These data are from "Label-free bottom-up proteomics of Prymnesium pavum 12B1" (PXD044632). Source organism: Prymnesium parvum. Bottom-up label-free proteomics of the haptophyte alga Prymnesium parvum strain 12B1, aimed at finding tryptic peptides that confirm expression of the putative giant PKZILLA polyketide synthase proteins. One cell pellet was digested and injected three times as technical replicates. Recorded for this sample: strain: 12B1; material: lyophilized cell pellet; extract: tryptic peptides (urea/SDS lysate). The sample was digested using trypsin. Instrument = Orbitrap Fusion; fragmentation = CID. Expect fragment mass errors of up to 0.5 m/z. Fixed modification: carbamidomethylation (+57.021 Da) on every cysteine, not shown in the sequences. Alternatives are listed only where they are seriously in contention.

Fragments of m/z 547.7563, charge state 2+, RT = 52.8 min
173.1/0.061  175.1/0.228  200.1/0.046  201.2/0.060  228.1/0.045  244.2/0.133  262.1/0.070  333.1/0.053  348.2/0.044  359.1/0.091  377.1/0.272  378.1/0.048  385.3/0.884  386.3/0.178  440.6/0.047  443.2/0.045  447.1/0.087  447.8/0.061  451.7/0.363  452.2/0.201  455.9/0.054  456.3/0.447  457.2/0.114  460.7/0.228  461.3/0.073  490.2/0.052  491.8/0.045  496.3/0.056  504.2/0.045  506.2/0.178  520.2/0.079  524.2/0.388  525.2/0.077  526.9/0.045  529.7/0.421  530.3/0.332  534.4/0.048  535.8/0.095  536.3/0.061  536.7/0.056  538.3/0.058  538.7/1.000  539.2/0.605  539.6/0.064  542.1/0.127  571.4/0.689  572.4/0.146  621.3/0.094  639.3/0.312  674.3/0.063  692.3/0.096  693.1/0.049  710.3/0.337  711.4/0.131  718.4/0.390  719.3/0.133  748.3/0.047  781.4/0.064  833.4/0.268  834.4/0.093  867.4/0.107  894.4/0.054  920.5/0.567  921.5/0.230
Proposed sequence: SSSDFDAPLR 0.99
Elemental formula: C46H71N13O18
Error: -5.4 ppm
Share of listed intensity explained: 68%
Source protein: NADH dehydrogenase (AB1Y20_017189, A0AB34ICW0)
Residues: 25-34
Precursor neutral mass: 1093.498 Da
Specificity: one end was not made by the enzyme
Assigned peaks: 175.1 -> b2 or y1, 244.2 -> b3-H2O, 262.1 -> b3, 359.1 -> b4-H2O, 377.1 -> b4, 378.1 -> b4 13C, 385.3 -> y3, 386.3 -> y3 13C, 456.3 -> y4, 457.2 -> y4 13C, 460.7 -> y8++, 496.3 -> a5, 506.2 -> b5-H2O, 524.2 -> b5, 525.2 -> b5 13C, 538.7 -> prec-H2O++, 571.4 -> y5, 572.4 -> y5 13C, 621.3 -> b6-H2O, 639.3 -> b6, 692.3 -> b7-H2O, 693.1 -> b7-H2O 13C, 710.3 -> b7, 711.4 -> b7 13C, 718.4 -> y6, 719.3 -> y6 13C, 833.4 -> y7, 834.4 -> y7 13C, 920.5 -> y8, 921.5 -> y8 13C